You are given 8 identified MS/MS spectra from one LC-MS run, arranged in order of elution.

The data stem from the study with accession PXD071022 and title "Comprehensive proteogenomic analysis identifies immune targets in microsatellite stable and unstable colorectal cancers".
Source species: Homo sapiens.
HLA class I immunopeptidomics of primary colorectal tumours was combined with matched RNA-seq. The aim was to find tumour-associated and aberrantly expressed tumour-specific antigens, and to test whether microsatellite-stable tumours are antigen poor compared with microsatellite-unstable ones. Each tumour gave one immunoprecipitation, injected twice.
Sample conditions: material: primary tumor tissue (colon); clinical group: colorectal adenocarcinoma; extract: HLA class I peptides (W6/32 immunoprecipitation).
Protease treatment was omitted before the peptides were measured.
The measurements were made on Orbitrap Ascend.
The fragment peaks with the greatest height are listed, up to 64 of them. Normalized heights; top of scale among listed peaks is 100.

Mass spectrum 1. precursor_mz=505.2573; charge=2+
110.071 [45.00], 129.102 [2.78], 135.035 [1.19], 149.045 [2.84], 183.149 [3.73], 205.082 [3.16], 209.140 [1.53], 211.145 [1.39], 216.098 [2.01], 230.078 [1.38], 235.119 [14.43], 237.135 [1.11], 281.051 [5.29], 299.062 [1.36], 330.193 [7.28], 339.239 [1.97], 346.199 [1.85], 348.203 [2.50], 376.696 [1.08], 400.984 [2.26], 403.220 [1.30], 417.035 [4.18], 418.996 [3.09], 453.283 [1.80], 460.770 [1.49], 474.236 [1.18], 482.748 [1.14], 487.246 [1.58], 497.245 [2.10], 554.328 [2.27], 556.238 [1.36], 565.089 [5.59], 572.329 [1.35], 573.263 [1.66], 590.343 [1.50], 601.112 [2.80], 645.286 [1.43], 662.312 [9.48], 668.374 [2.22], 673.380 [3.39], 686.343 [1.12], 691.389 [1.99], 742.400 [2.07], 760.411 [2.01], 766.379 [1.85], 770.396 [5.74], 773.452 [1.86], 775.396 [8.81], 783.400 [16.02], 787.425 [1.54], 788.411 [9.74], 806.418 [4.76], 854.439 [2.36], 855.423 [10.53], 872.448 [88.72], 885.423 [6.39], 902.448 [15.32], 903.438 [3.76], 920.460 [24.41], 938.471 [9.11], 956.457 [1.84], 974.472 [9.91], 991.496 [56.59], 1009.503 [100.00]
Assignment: HPIKNTNDA
P(correct): 0.99
Molecular formula: C42H68N14O15 | Calculated monoisotopic mass: 1008.4989 Da | Precursor mass error: +1.2 ppm | Share of listed intensity explained: 70% | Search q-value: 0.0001
Assignments:
110.071 [45.00] (immonium H), 129.102 [2.78] (?), 135.035 [1.19] (?), 149.045 [2.84] (?), 183.149 [3.73] (internal PI-CO), 205.082 [3.16] (y2), 209.140 [1.53] (?), 211.145 [1.39] (internal PI), 216.098 [2.01] (internal NT), 230.078 [1.38] (internal ND), 235.119 [14.43] (b2), 237.135 [1.11] (?), 281.051 [5.29] (?), 299.062 [1.36] (?), 330.193 [7.28] (b3-H2O), 339.239 [1.97] (internal PIK), 346.199 [1.85] (b6^2), 348.203 [2.50] (b3), 376.696 [1.08] (?), 400.984 [2.26] (?), 403.220 [1.30] (b7^2), 417.035 [4.18] (?), 418.996 [3.09] (?), 453.283 [1.80] (internal PIKN), 460.770 [1.49] (?), 474.236 [1.18] (?), 482.748 [1.14] (?), 487.246 [1.58] (?), 497.245 [2.10] (?), 554.328 [2.27] (internal PIKNT), 556.238 [1.36] (?), 565.089 [5.59] (?), 572.329 [1.35] (b5-H2O), 573.263 [1.66] (?), 590.343 [1.50] (b5), 601.112 [2.80] (?), 645.286 [1.43] (y6-NH3), 662.312 [9.48] (y6), 668.374 [2.22] (internal PIKNTN), 673.380 [3.39] (b6-H2O), 686.343 [1.12] (?), 691.389 [1.99] (b6), 742.400 [2.07] (?), 760.411 [2.01] (?), 766.379 [1.85] (?), 770.396 [5.74] (?), 773.452 [1.86] (?), 775.396 [8.81] (y7), 783.400 [16.02] (?), 787.425 [1.54] (b7-H2O), 788.411 [9.74] (b7-NH3), 806.418 [4.76] (?), 854.439 [2.36] (y8-H2O), 855.423 [10.53] (y8-NH3), 872.448 [88.72] (y8), 885.423 [6.39] (?), 902.448 [15.32] (b8-H2O), 903.438 [3.76] (b8-NH3), 920.460 [24.41] (b8), 938.471 [9.11] (?), 956.457 [1.84] (?), 974.472 [9.91] (?), 991.496 [56.59] (?), 1009.503 [100.00] (precursor)

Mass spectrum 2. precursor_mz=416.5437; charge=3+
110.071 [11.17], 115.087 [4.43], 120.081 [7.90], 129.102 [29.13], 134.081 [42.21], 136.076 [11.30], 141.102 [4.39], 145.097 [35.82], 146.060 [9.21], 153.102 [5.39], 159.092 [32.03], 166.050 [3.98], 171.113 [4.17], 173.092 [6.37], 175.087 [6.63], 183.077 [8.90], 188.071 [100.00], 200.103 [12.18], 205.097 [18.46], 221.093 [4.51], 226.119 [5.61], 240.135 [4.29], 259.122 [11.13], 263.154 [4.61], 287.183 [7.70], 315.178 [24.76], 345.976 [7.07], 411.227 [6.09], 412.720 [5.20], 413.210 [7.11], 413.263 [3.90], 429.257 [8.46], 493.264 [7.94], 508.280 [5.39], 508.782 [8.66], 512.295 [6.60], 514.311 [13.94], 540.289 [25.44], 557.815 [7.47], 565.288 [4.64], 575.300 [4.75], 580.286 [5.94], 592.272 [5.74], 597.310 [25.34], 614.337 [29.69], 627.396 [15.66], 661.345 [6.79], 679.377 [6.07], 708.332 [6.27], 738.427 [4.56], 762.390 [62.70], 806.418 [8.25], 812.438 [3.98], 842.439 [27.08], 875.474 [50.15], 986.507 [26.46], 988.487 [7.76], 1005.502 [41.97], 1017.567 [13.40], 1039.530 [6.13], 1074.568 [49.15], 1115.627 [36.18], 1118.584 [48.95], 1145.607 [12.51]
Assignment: RSAPQGKGSSSW
P(correct): 0.90
Molecular formula: C52H82N18O18 | Calculated monoisotopic mass: 1246.6054 Da | Precursor mass error: +3.1 ppm | Share of listed intensity explained: 15% | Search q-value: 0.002 | Protein: ETS-related transcription factor Elf-4 (ELF4, Q99607)
Assignments:
110.071 [11.17] (?), 115.087 [4.43] (?), 120.081 [7.90] (?), 129.102 [29.13] (?), 134.081 [42.21] (?), 136.076 [11.30] (?), 141.102 [4.39] (?), 145.097 [35.82] (?), 146.060 [9.21] (?), 153.102 [5.39] (?), 159.092 [32.03] (immonium W), 166.050 [3.98] (?), 171.113 [4.17] (?), 173.092 [6.37] (?), 175.087 [6.63] (?), 183.077 [8.90] (?), 188.071 [100.00] (?), 200.103 [12.18] (?), 205.097 [18.46] (y1), 221.093 [4.51] (?), 226.119 [5.61] (?), 240.135 [4.29] (?), 259.122 [11.13] (?), 263.154 [4.61] (?), 287.183 [7.70] (a3), 315.178 [24.76] (b3), 345.976 [7.07] (?), 411.227 [6.09] (?), 412.720 [5.20] (?), 413.210 [7.11] (?), 413.263 [3.90] (?), 429.257 [8.46] (?), 493.264 [7.94] (?), 508.280 [5.39] (?), 508.782 [8.66] (?), 512.295 [6.60] (a5), 514.311 [13.94] (?), 540.289 [25.44] (b5), 557.815 [7.47] (?), 565.288 [4.64] (?), 575.300 [4.75] (?), 580.286 [5.94] (b6-NH3), 592.272 [5.74] (?), 597.310 [25.34] (b6), 614.337 [29.69] (?), 627.396 [15.66] (?), 661.345 [6.79] (?), 679.377 [6.07] (?), 708.332 [6.27] (y7), 738.427 [4.56] (?), 762.390 [62.70] (?), 806.418 [8.25] (?), 812.438 [3.98] (?), 842.439 [27.08] (?), 875.474 [50.15] (?), 986.507 [26.46] (?), 988.487 [7.76] (?), 1005.502 [41.97] (?), 1017.567 [13.40] (?), 1039.530 [6.13] (?), 1074.568 [49.15] (?), 1115.627 [36.18] (?), 1118.584 [48.95] (?), 1145.607 [12.51] (?)

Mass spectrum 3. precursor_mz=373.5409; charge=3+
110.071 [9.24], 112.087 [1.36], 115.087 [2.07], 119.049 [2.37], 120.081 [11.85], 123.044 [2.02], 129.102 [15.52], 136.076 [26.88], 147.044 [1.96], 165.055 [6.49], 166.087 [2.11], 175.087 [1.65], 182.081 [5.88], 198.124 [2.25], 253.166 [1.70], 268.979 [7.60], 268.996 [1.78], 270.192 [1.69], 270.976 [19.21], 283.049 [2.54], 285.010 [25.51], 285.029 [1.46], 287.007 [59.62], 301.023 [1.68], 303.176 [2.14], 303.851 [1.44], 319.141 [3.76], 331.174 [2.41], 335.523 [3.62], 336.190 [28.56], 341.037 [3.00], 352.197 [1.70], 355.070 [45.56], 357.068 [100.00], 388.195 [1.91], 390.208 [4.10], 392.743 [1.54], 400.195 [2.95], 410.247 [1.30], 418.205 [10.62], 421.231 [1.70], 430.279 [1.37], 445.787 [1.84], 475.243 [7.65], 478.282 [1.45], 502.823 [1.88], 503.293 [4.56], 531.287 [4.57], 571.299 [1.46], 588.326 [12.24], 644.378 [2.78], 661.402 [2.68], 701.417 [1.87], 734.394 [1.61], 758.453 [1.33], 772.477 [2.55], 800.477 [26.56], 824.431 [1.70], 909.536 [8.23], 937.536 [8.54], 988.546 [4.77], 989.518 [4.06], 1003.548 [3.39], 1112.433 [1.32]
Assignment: RSSSLIRHY
P(correct): 0.99
Molecular formula: C48H79N17O14 | Calculated monoisotopic mass: 1117.5992 Da | Precursor mass error: +1.5 ppm | Share of listed intensity explained: 28% | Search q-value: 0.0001 | Protein: Zinc finger protein 623 (ZNF623, O75123)
Assignments:
110.071 [9.24] (immonium H), 112.087 [1.36] (immonium R-NH3), 115.087 [2.07] (?), 119.049 [2.37] (?), 120.081 [11.85] (?), 123.044 [2.02] (?), 129.102 [15.52] (?), 136.076 [26.88] (immonium Y), 147.044 [1.96] (?), 165.055 [6.49] (?), 166.087 [2.11] (?), 175.087 [1.65] (?), 182.081 [5.88] (y1), 198.124 [2.25] (?), 253.166 [1.70] (?), 268.979 [7.60] (?), 268.996 [1.78] (?), 270.192 [1.69] (?), 270.976 [19.21] (?), 283.049 [2.54] (?), 285.010 [25.51] (?), 285.029 [1.46] (?), 287.007 [59.62] (?), 301.023 [1.68] (?), 303.176 [2.14] (a3), 303.851 [1.44] (?), 319.141 [3.76] (y2), 331.174 [2.41] (b3), 335.523 [3.62] (?), 336.190 [28.56] (?), 341.037 [3.00] (?), 352.197 [1.70] (?), 355.070 [45.56] (?), 357.068 [100.00] (?), 388.195 [1.91] (?), 390.208 [4.10] (a4), 392.743 [1.54] (?), 400.195 [2.95] (b4-H2O), 410.247 [1.30] (?), 418.205 [10.62] (b4), 421.231 [1.70] (?), 430.279 [1.37] (?), 445.787 [1.84] (?), 475.243 [7.65] (y3), 478.282 [1.45] (?), 502.823 [1.88] (?), 503.293 [4.56] (a5), 531.287 [4.57] (b5), 571.299 [1.46] (y4-NH3), 588.326 [12.24] (y4), 644.378 [2.78] (b6), 661.402 [2.68] (?), 701.417 [1.87] (y5), 734.394 [1.61] (?), 758.453 [1.33] (?), 772.477 [2.55] (a7), 800.477 [26.56] (b7), 824.431 [1.70] (?), 909.536 [8.23] (a8), 937.536 [8.54] (b8), 988.546 [4.77] (?), 989.518 [4.06] (?), 1003.548 [3.39] (?), 1112.433 [1.32] (?)

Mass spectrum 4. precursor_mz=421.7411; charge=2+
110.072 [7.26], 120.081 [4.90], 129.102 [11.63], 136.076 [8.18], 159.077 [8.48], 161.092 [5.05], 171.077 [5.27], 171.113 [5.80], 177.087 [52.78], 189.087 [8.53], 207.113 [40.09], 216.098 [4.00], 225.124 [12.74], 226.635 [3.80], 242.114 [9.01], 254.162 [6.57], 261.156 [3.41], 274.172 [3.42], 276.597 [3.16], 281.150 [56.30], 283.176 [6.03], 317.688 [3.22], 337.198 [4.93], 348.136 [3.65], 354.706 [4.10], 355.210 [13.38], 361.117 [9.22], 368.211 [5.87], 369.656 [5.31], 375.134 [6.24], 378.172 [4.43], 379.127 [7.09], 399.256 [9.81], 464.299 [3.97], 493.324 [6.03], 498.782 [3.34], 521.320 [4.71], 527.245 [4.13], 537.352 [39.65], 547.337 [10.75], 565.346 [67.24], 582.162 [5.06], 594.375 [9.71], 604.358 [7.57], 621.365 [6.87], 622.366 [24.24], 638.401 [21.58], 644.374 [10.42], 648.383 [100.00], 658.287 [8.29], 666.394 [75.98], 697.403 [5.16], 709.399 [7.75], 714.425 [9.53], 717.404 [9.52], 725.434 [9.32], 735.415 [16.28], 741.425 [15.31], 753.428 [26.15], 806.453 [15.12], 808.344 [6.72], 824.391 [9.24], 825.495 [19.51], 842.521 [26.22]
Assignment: TPRPLTSA
P(correct): 0.99
Molecular formula: C36H63N11O12 | Calculated monoisotopic mass: 841.4658 Da | Precursor mass error: +2.2 ppm | Share of listed intensity explained: 57% | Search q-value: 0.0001 | Protein: Ribosomal RNA processing protein 1 homolog A (RRP1, P56182)
Assignments:
110.072 [7.26] (?), 120.081 [4.90] (?), 129.102 [11.63] (?), 136.076 [8.18] (?), 159.077 [8.48] (y2-H2O), 161.092 [5.05] (internal TS-CO), 171.077 [5.27] (internal TS-H2O), 171.113 [5.80] (a2), 177.087 [52.78] (y2), 189.087 [8.53] (internal TS), 207.113 [40.09] (?), 216.098 [4.00] (?), 225.124 [12.74] (?), 226.635 [3.80] (b4^2), 242.114 [9.01] (?), 254.162 [6.57] (internal PR), 261.156 [3.41] (?), 274.172 [3.42] (b5-H2O^2), 276.597 [3.16] (?), 281.150 [56.30] (?), 283.176 [6.03] (b5^2), 317.688 [3.22] (?), 337.198 [4.93] (b3-H2O), 348.136 [3.65] (?), 354.706 [4.10] (?), 355.210 [13.38] (b3), 361.117 [9.22] (?), 368.211 [5.87] (b7-H2O^2), 369.656 [5.31] (?), 375.134 [6.24] (?), 378.172 [4.43] (?), 379.127 [7.09] (?), 399.256 [9.81] (?), 464.299 [3.97] (internal PRPL), 493.324 [6.03] (?), 498.782 [3.34] (?), 521.320 [4.71] (?), 527.245 [4.13] (?), 537.352 [39.65] (a5), 547.337 [10.75] (b5-H2O), 565.346 [67.24] (b5), 582.162 [5.06] (?), 594.375 [9.71] (?), 604.358 [7.57] (?), 621.365 [6.87] (?), 622.366 [24.24] (?), 638.401 [21.58] (a6), 644.374 [10.42] (y6), 648.383 [100.00] (b6-H2O), 658.287 [8.29] (?), 666.394 [75.98] (b6), 697.403 [5.16] (?), 709.399 [7.75] (?), 714.425 [9.53] (?), 717.404 [9.52] (?), 725.434 [9.32] (a7), 735.415 [16.28] (b7-H2O), 741.425 [15.31] (y7), 753.428 [26.15] (b7), 806.453 [15.12] (?), 808.344 [6.72] (?), 824.391 [9.24] (?), 825.495 [19.51] (?), 842.521 [26.22] (?)

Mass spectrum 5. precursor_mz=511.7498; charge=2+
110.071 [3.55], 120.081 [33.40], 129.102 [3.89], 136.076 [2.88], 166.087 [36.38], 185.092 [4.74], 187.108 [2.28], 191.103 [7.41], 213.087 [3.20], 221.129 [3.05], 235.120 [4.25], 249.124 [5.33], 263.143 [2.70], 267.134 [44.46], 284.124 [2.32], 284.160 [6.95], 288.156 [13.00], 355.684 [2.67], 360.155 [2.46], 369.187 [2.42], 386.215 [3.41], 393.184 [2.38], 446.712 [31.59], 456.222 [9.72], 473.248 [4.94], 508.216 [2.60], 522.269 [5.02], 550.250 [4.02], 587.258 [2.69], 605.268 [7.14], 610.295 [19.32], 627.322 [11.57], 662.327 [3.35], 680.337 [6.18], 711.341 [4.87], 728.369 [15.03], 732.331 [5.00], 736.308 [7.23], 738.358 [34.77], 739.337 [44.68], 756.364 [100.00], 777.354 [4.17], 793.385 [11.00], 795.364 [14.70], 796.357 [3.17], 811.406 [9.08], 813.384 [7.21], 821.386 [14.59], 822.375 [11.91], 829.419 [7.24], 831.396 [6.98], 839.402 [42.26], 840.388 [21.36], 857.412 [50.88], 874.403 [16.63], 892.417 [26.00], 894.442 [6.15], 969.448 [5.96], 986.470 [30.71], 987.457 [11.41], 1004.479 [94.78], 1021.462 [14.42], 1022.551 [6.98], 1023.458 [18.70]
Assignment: QTRSPGETF
P(correct): 0.99
Molecular formula: C43H67N13O16 | Calculated monoisotopic mass: 1021.4829 Da | Precursor mass error: +2.1 ppm | Share of listed intensity explained: 54% | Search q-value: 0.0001 | Protein: Trafficking protein particle complex subunit 14 (TRAPPC14, Q8WVR3)
Assignments:
110.071 [3.55] (?), 120.081 [33.40] (immonium F), 129.102 [3.89] (?), 136.076 [2.88] (?), 166.087 [36.38] (y1), 185.092 [4.74] (internal SP), 187.108 [2.28] (?), 191.103 [7.41] (?), 213.087 [3.20] (b2-NH3), 221.129 [3.05] (?), 235.120 [4.25] (?), 249.124 [5.33] (y2-H2O), 263.143 [2.70] (?), 267.134 [44.46] (y2), 284.124 [2.32] (internal PGE), 284.160 [6.95] (?), 288.156 [13.00] (?), 355.684 [2.67] (?), 360.155 [2.46] (?), 369.187 [2.42] (b3-NH3), 386.215 [3.41] (b3), 393.184 [2.38] (?), 446.712 [31.59] (?), 456.222 [9.72] (b4-NH3), 473.248 [4.94] (b4), 508.216 [2.60] (?), 522.269 [5.02] (?), 550.250 [4.02] (y5), 587.258 [2.69] (?), 605.268 [7.14] (?), 610.295 [19.32] (b6-NH3), 627.322 [11.57] (b6), 662.327 [3.35] (?), 680.337 [6.18] (?), 711.341 [4.87] (?), 728.369 [15.03] (a7), 732.331 [5.00] (?), 736.308 [7.23] (?), 738.358 [34.77] (b7-H2O), 739.337 [44.68] (b7-NH3), 756.364 [100.00] (b7), 777.354 [4.17] (?), 793.385 [11.00] (y7), 795.364 [14.70] (?), 796.357 [3.17] (?), 811.406 [9.08] (?), 813.384 [7.21] (?), 821.386 [14.59] (?), 822.375 [11.91] (?), 829.419 [7.24] (a8), 831.396 [6.98] (?), 839.402 [42.26] (b8-H2O), 840.388 [21.36] (b8-NH3), 857.412 [50.88] (b8), 874.403 [16.63] (?), 892.417 [26.00] (?), 894.442 [6.15] (?), 969.448 [5.96] (?), 986.470 [30.71] (?), 987.457 [11.41] (?), 1004.479 [94.78] (?), 1021.462 [14.42] (?), 1022.551 [6.98] (?), 1023.458 [18.70] (?)

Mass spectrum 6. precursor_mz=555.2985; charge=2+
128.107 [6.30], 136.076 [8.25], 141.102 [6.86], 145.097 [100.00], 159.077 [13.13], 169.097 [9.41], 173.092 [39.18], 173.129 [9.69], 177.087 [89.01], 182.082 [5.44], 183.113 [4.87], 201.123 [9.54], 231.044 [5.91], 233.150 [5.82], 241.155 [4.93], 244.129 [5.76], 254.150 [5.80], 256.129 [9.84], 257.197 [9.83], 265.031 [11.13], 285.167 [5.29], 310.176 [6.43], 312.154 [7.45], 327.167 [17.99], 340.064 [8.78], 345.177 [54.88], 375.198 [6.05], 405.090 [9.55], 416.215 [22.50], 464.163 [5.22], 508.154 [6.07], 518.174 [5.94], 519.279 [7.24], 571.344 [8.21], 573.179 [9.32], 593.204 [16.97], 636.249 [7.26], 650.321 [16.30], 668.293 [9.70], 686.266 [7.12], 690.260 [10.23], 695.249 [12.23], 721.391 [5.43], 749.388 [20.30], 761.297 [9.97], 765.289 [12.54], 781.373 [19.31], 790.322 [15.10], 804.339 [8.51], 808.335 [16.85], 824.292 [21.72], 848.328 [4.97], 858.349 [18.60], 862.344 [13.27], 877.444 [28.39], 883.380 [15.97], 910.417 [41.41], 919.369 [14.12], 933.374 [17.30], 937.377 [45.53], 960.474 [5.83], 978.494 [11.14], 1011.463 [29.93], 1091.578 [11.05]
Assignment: QRPHMVQTL
P(correct): 0.90
Molecular formula: C47H80N16O13S | Calculated monoisotopic mass: 1108.5811 Da | Precursor mass error: +1.2 ppm | Share of listed intensity explained: 11% | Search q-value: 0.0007
Assignments:
128.107 [6.30] (?), 136.076 [8.25] (?), 141.102 [6.86] (?), 145.097 [100.00] (?), 159.077 [13.13] (?), 169.097 [9.41] (?), 173.092 [39.18] (?), 173.129 [9.69] (?), 177.087 [89.01] (?), 182.082 [5.44] (?), 183.113 [4.87] (?), 201.123 [9.54] (?), 231.044 [5.91] (?), 233.150 [5.82] (y2), 241.155 [4.93] (?), 244.129 [5.76] (?), 254.150 [5.80] (?), 256.129 [9.84] (?), 257.197 [9.83] (?), 265.031 [11.13] (?), 285.167 [5.29] (b2), 310.176 [6.43] (?), 312.154 [7.45] (?), 327.167 [17.99] (?), 340.064 [8.78] (?), 345.177 [54.88] (?), 375.198 [6.05] (b6^2), 405.090 [9.55] (?), 416.215 [22.50] (?), 464.163 [5.22] (?), 508.154 [6.07] (?), 518.174 [5.94] (?), 519.279 [7.24] (b4), 571.344 [8.21] (?), 573.179 [9.32] (?), 593.204 [16.97] (?), 636.249 [7.26] (?), 650.321 [16.30] (b5), 668.293 [9.70] (?), 686.266 [7.12] (?), 690.260 [10.23] (?), 695.249 [12.23] (?), 721.391 [5.43] (a6), 749.388 [20.30] (b6), 761.297 [9.97] (?), 765.289 [12.54] (?), 781.373 [19.31] (?), 790.322 [15.10] (?), 804.339 [8.51] (?), 808.335 [16.85] (?), 824.292 [21.72] (?), 848.328 [4.97] (?), 858.349 [18.60] (?), 862.344 [13.27] (?), 877.444 [28.39] (b7), 883.380 [15.97] (?), 910.417 [41.41] (?), 919.369 [14.12] (?), 933.374 [17.30] (?), 937.377 [45.53] (?), 960.474 [5.83] (?), 978.494 [11.14] (b8), 1011.463 [29.93] (?), 1091.578 [11.05] (?)
Probably mixed in: VTEIDQDKY [z=2] - 182.08 -> y1, 201.12 -> b2, 310.18 -> y2, 668.29 -> y5, 781.37 -> y6, 910.42 -> y7, 1011.46 -> y8

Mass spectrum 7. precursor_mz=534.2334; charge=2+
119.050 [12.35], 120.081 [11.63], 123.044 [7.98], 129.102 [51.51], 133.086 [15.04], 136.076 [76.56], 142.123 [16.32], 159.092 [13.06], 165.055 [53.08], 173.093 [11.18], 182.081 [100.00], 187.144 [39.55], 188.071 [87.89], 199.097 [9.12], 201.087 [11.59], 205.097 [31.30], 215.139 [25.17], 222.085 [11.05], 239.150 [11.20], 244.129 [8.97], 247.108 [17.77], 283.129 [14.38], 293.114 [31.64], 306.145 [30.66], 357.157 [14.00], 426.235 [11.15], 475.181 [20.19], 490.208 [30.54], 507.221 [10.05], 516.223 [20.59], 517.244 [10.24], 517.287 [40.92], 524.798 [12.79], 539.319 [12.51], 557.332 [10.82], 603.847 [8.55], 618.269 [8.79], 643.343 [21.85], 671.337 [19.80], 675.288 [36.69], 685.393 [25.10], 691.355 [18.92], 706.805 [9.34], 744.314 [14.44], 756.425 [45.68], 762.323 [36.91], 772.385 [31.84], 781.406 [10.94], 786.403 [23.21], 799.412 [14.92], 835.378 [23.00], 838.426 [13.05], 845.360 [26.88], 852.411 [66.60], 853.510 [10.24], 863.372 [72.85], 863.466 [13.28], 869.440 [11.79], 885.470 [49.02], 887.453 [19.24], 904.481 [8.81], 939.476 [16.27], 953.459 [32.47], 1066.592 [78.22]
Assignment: RSMDQGSTW
P(correct): 0.99
Molecular formula: C43H66N14O16S | Calculated monoisotopic mass: 1066.4502 Da | Precursor mass error: +1.9 ppm | Share of listed intensity explained: 20% | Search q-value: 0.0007 | Protein: Sialidase-1 (NEU1, Q99519)
Assignments:
119.050 [12.35] (?), 120.081 [11.63] (?), 123.044 [7.98] (?), 129.102 [51.51] (?), 133.086 [15.04] (?), 136.076 [76.56] (?), 142.123 [16.32] (?), 159.092 [13.06] (immonium W), 165.055 [53.08] (?), 173.093 [11.18] (?), 182.081 [100.00] (?), 187.144 [39.55] (?), 188.071 [87.89] (?), 199.097 [9.12] (?), 201.087 [11.59] (?), 205.097 [31.30] (y1), 215.139 [25.17] (?), 222.085 [11.05] (?), 239.150 [11.20] (?), 244.129 [8.97] (?), 247.108 [17.77] (?), 283.129 [14.38] (?), 293.114 [31.64] (?), 306.145 [30.66] (y2), 357.157 [14.00] (?), 426.235 [11.15] (?), 475.181 [20.19] (?), 490.208 [30.54] (b4), 507.221 [10.05] (?), 516.223 [20.59] (?), 517.244 [10.24] (?), 517.287 [40.92] (?), 524.798 [12.79] (?), 539.319 [12.51] (?), 557.332 [10.82] (?), 603.847 [8.55] (?), 618.269 [8.79] (b5), 643.343 [21.85] (?), 671.337 [19.80] (?), 675.288 [36.69] (b6), 685.393 [25.10] (?), 691.355 [18.92] (?), 706.805 [9.34] (?), 744.314 [14.44] (b7-H2O), 756.425 [45.68] (?), 762.323 [36.91] (b7), 772.385 [31.84] (?), 781.406 [10.94] (?), 786.403 [23.21] (?), 799.412 [14.92] (?), 835.378 [23.00] (a8), 838.426 [13.05] (?), 845.360 [26.88] (b8-H2O), 852.411 [66.60] (?), 853.510 [10.24] (?), 863.372 [72.85] (b8), 863.466 [13.28] (?), 869.440 [11.79] (?), 885.470 [49.02] (?), 887.453 [19.24] (?), 904.481 [8.81] (?), 939.476 [16.27] (?), 953.459 [32.47] (?), 1066.592 [78.22] (?)

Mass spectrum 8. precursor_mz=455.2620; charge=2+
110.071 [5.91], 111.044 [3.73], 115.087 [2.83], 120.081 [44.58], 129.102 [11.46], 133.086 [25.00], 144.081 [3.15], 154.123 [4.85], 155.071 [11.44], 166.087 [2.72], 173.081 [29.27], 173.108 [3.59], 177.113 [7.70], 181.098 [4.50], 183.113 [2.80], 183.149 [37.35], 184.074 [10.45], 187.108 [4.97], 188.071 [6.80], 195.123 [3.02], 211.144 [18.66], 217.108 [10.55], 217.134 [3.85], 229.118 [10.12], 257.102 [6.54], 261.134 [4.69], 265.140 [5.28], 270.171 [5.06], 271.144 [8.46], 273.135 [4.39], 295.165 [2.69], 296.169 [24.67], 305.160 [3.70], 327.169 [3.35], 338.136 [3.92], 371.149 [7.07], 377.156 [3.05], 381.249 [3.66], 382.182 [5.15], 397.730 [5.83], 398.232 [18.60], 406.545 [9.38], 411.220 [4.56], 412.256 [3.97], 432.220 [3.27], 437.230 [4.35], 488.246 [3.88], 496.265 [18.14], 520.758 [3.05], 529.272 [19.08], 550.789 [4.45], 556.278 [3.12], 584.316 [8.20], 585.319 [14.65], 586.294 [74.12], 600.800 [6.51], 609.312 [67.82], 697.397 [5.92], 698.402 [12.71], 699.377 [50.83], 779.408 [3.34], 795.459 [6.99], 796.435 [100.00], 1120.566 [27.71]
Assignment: LPLGPGREA
P(correct): 0.99
Molecular formula: C40H68N12O12 | Calculated monoisotopic mass: 908.5080 Da | Precursor mass error: +1.6 ppm | Share of listed intensity explained: 38% | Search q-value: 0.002 | Protein: Histone-lysine N-methyltransferase EHMT2 (EHMT2, Q96KQ7)
Assignments:
110.071 [5.91] (?), 111.044 [3.73] (?), 115.087 [2.83] (?), 120.081 [44.58] (?), 129.102 [11.46] (?), 133.086 [25.00] (?), 144.081 [3.15] (?), 154.123 [4.85] (?), 155.071 [11.44] (?), 166.087 [2.72] (?), 173.081 [29.27] (?), 173.108 [3.59] (?), 177.113 [7.70] (?), 181.098 [4.50] (?), 183.113 [2.80] (?), 183.149 [37.35] (a2), 184.074 [10.45] (?), 187.108 [4.97] (?), 188.071 [6.80] (?), 195.123 [3.02] (?), 211.144 [18.66] (b2), 217.108 [10.55] (?), 217.134 [3.85] (?), 229.118 [10.12] (?), 257.102 [6.54] (?), 261.134 [4.69] (?), 265.140 [5.28] (y5^2), 270.171 [5.06] (?), 271.144 [8.46] (?), 273.135 [4.39] (?), 295.165 [2.69] (?), 296.169 [24.67] (?), 305.160 [3.70] (?), 327.169 [3.35] (?), 338.136 [3.92] (?), 371.149 [7.07] (?), 377.156 [3.05] (?), 381.249 [3.66] (b4), 382.182 [5.15] (?), 397.730 [5.83] (?), 398.232 [18.60] (?), 406.545 [9.38] (?), 411.220 [4.56] (?), 412.256 [3.97] (?), 432.220 [3.27] (y4), 437.230 [4.35] (?), 488.246 [3.88] (?), 496.265 [18.14] (?), 520.758 [3.05] (?), 529.272 [19.08] (y5), 550.789 [4.45] (?), 556.278 [3.12] (?), 584.316 [8.20] (?), 585.319 [14.65] (?), 586.294 [74.12] (y6), 600.800 [6.51] (?), 609.312 [67.82] (?), 697.397 [5.92] (?), 698.402 [12.71] (?), 699.377 [50.83] (y7), 779.408 [3.34] (y8-NH3), 795.459 [6.99] (?), 796.435 [100.00] (y8), 1120.566 [27.71] (?)